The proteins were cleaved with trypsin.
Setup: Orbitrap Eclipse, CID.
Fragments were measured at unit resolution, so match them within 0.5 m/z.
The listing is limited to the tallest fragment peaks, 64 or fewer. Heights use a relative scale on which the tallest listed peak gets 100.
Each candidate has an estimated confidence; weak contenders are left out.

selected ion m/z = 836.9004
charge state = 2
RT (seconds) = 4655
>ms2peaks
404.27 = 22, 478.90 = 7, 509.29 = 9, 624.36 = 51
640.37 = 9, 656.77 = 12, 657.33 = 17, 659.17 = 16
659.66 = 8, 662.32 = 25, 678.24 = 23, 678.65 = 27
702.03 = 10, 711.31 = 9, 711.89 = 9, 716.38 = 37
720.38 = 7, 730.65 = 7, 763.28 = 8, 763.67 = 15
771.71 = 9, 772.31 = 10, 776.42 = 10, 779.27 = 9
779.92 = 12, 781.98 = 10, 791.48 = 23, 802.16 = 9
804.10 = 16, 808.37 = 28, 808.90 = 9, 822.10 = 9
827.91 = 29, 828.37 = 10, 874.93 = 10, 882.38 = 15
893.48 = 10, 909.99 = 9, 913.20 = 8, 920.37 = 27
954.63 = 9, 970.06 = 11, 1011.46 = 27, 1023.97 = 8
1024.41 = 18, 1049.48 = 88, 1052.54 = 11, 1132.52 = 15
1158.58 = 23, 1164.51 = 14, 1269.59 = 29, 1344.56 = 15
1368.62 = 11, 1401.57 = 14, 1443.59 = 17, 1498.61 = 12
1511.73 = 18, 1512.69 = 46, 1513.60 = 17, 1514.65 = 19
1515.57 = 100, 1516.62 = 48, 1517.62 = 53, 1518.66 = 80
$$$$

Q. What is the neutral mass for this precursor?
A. 1671.786 Da, calculated as (m/z − 1.00728) × 2.

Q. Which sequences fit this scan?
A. [+304.2071]-GFDEEEFWGPR, very strong, 99%

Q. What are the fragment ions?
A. b2 at 509.29, b3 at 624.36, y5 at 662.32, y6 at 791.48, p-18^2 at 827.91, b5 at 882.38, y7 at 920.37, b6 at 1011.46, y8 at 1049.48, b7 at 1158.58, y9 at 1164.51, b8 at 1344.56, b9 at 1401.57, b10 at 1498.61